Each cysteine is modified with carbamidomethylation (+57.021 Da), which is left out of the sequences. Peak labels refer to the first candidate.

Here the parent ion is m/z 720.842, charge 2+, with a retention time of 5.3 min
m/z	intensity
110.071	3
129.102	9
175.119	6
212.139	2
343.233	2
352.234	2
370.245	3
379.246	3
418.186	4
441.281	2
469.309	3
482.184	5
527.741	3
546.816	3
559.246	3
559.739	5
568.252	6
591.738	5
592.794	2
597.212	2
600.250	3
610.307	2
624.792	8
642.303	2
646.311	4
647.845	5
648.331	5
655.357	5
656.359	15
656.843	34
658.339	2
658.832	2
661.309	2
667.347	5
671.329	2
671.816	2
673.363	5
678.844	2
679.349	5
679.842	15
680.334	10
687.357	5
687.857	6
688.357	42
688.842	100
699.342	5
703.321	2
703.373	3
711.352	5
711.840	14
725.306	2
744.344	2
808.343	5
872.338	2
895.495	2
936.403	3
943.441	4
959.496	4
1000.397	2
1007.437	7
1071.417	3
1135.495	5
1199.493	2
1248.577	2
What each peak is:
m/z 175.119: y(1) +R
m/z 482.184: y(3) +CM(ox)
m/z 597.212: y(4) +D
m/z 725.306: y(5) +K
m/z 872.338: y(6) +M(ox)
m/z 1000.397: y(7) +Q
m/z 1199.493: y(9) +QA
m/z 600.250: y(9)++
m/z 370.245: b(3) +KLQ
m/z 441.281: b(4) +A
m/z 959.496: b(8)
m/z 418.186: y(3)-CH4SO
m/z 661.309: y(5)-CH4SO
m/z 808.343: y(6)-CH4SO
m/z 936.403: y(7)-CH4SO
m/z 1007.437: y(8)-CH4SO
m/z 1135.495: y(9)-CH4SO
m/z 568.252: y(9)-CH4SO++
m/z 591.738: y(9)-NH3++
m/z 1248.577: y(10)-CH4SO
m/z 352.234: b(3)-H2O
m/z 699.342: b(6)-NH3
m/z 895.495: b(8)-CH4SO
m/z 688.842: precursor-CH4SO++
m/z 711.840: precursor-H2O++
Putative IDs:
  KLQAQM(ox)KDCM(ox)R (confidence 99%)
PTMs: oxidation on M6 and oxidation on M10
Intensity explained: 45%
Bond coverage: 8 of 10
Protein match: Myosin-9 (MYH9, P35579)
Organism: Homo sapiens
Neutral mass: 1439.669 Da
Order not shown by the fragments: K1-L2, C9-M10

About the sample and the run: Derived from Homo sapiens. Recorded for this sample: material: right atrium biopsy; clinical group: mitral valve regurgitation; fraction: 7. Protease: trypsin. MS instrument: Q Exactive | fragmentation: HCD.